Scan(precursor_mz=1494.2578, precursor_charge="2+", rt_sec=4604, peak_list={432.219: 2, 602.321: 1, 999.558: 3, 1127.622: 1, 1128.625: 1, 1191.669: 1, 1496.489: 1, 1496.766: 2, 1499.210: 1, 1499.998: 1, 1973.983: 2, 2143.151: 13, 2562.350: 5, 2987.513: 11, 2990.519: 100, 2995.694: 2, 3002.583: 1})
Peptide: no confident match
Observed mass: 2986.501 Da

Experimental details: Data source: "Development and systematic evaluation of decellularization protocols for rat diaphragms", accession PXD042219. The material is from Rattus norvegicus. The digest was prepared with trypsin. Which instrument? impact II.